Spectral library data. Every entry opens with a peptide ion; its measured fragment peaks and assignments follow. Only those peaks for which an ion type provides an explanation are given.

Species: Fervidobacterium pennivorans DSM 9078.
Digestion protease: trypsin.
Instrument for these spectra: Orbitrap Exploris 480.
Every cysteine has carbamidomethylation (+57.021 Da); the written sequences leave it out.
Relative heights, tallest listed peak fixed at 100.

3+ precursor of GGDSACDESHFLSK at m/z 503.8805
120.0808	36	immonium F
129.1020	100	y1-H2O
130.0865	35	y1-NH3
133.0428	97	immonium C(cam)
147.1126	53	y1
216.1344	15	y2-H2O
230.0787	45	b3
234.1448	79	y2
242.0768	12	int GDS-H2O
260.0872	7	int GDS
317.1094	7	b4
347.1020	9	int ACD
347.2272	26	y3
469.1680	8	int DESH
481.7298	15	y8 2+
494.2960	31	y4
552.7379	13	y9-H2O 2+
553.2336	33	y9-NH3 2+
561.7492	62	y9 2+
597.2692	21	y10 2+
631.3548	16	y5
640.7795	14	y11 2+
718.3939	24	y6
829.4261	9	y7-H2O
847.4399	26	y7
944.4604	8	y8-H2O
962.4543	61	y8
1122.4845	23	y9
Confidence in the match: 0.99

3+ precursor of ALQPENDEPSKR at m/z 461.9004
157.1335	100	a2
158.0926	2	y1-NH3
175.1188	44	y1
185.1284	43	b2
199.1078	28	int PE-CO
209.0916	17	int PE-H2O
216.1323	2	int SK
226.0823	3	int EN-H2O
226.1201	2	int QP
227.1026	25	int PE
230.0770	3	int ND
242.1503	7	int LQ
244.0920	2	int EN
244.1534	10	y4 2+
245.0772	4	int DE
299.6693	10	y5-H2O 2+
303.2136	3	y2
313.1885	9	b3
357.8405	3	y9 3+
359.1197	3	int END
366.1886	5	y6 2+
414.6978	2	y7-NH3 2+
423.2108	7	y7 2+
456.1705	12	int PEND
470.2762	4	y4-NH3
478.7252	11	y8-H2O 2+
487.2990	65	y4
487.7273	9	y8 2+
527.2526	2	y9-H2O 2+
527.7451	7	y9-NH3 2+
536.2568	56	y9 2+
585.2183	3	int PENDE
591.2802	35	y10-H2O 2+
598.3300	7	y5-H2O
616.3410	25	y5
713.3580	3	y6-H2O
731.3671	19	y6
828.3851	8	y7-NH3
845.4114	41	y7
956.4435	4	y8-H2O
957.4330	9	y8-NH3
974.4525	33	y8
Confidence in the match: 0.99

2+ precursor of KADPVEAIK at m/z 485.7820
129.1021	100	y1-H2O
130.0862	31	y1-NH3
147.1127	49	y1
157.1333	3	int AI-CO
169.1337	6	int PV-CO
172.1429	1	a2
182.1290	6	b2-H2O
183.1130	7	b2-NH3
185.1282	2	int AI
197.1280	7	int PV
200.1397	10	b2
242.1871	3	y2-H2O
260.1959	13	y2
284.1240	2	int ADP
297.1567	6	b3-H2O
298.1398	10	b3-NH3
312.1551	3	b6-NH3 2+
315.1660	27	b3
326.1694	8	int PVE
331.2349	13	y3
397.2079	27	int PVEA
441.1978	5	int DPVE
442.2674	3	y4-H2O
460.2738	9	y4
477.2697	15	precursor-NH3 2+
510.2897	7	int PVEAI
623.3058	4	b6-NH3
640.3312	10	b6
656.3967	56	y6
693.3522	2	b7-H2O
694.3417	5	b7-NH3
711.3668	21	b7
771.4237	22	y7
796.4504	2	a8
824.4509	8	b8
842.4595	33	y8
Confidence in the match: 0.99